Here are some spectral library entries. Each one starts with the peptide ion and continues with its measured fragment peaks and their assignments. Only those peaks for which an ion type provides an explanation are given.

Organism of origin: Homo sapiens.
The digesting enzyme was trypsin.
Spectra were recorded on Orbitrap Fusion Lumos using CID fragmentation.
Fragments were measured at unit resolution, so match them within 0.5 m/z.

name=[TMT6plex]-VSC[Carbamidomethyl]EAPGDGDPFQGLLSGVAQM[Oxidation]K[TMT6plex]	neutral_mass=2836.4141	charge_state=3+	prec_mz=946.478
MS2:
376.30:14 = y1
523.38:22 = y2
587.39:8 = y9-H2O++
651.34:40 = y3
688.89:12 = y11++
705.36:9 = b4
722.45:77 = y4
723.47:9 = y4 isotope
776.39:100 = b5
777.36:11 = b5 isotope
810.92:15 = y13++
821.52:12 = y5
823.97:100 = b14++
868.27:7 = y14++
871.64:27 = b15-H2O++
878.47:73 = y6
880.44:64 = b15++
965.54:48 = y7
966.65:12 = y7 isotope
980.69:22 = b17++
1031.77:31 = y18++
1045.38:18 = b8
1058.68:66 = b19++
1078.65:10 = y8
1094.16:33 = b20++
1217.54:40 = b10
1218.53:9 = b10 isotope
1231.85:48 = b22++
1248.79:14 = y10
1589.69:8 = b13
Probability: 99%

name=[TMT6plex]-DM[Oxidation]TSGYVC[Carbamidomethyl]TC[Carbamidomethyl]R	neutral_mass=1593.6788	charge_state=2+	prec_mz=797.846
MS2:
579.11:27 = y4-NH3
593.26:33 = b3
596.22:31 = y4
652.32:22 = a4
662.37:12 = b4-H2O
680.25:21 = b4
695.37:18 = y5
737.45:28 = b5
788.91:100 = parent-H2O++
858.24:14 = y6
872.40:28 = a6
900.49:72 = b6
901.43:13 = b6 isotope
915.37:56 = y7
999.47:87 = b7
1002.48:57 = y8
1103.40:56 = y9
1159.47:31 = b8
1242.55:13 = b9-H2O
1260.57:24 = b9
1420.42:17 = b10
Probability: 99%